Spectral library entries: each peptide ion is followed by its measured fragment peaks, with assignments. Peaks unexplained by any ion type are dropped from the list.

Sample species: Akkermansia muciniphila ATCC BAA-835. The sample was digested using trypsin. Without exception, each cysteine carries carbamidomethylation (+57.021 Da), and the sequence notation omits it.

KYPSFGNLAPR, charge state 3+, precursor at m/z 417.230
add_peak(158.090, 6) y1-NH3
add_peak(172.073, 10) GN internal
add_peak(172.108, 8) y3^2
add_peak(175.120, 31) y1
add_peak(255.146, 13) y2-NH3
add_peak(272.172, 100) y2
add_peak(277.157, 4) y5-NH3^2
add_peak(292.165, 6) b2
add_peak(332.161, 6) b6-NH3^2
add_peak(343.210, 87) y3
add_peak(397.699, 6) b7^2
add_peak(411.219, 4) precursor-H2O^3
add_peak(411.558, 7) precursor-NH3^3
add_peak(445.718, 4) b8-NH3^2
add_peak(454.240, 7) b8^2
add_peak(456.294, 34) y4
add_peak(458.241, 13) b4-H2O
add_peak(476.251, 23) b4
add_peak(479.758, 6) y9^2
add_peak(553.312, 4) y5-NH3
add_peak(570.334, 12) y5
add_peak(610.330, 20) y6-NH3
add_peak(623.325, 7) b5
add_peak(627.354, 8) y6
add_peak(680.342, 10) b6
add_peak(777.354, 6) b7-NH3
add_peak(794.386, 23) b7
Certainty: 99%

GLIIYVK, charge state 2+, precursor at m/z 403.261
add_peak(171.113, 48) b2
add_peak(199.180, 16) LI-CO internal
add_peak(227.176, 15) LI internal
add_peak(235.144, 9) YV-CO internal
add_peak(246.181, 21) y2
add_peak(249.158, 8) IY-CO internal
add_peak(263.137, 2) YV internal
add_peak(277.157, 7) IY internal
add_peak(284.196, 19) b3
add_peak(318.210, 27) y5^2
add_peak(374.747, 3) y6^2
add_peak(376.223, 2) IYV internal
add_peak(390.236, 10) IIY internal
add_peak(397.280, 2) b4
add_peak(409.245, 39) y3
add_peak(489.303, 2) IIYV internal
add_peak(504.317, 11) y4-H2O
add_peak(522.328, 71) y4
add_peak(635.413, 100) y5
add_peak(659.406, 2) b6
Certainty: 90%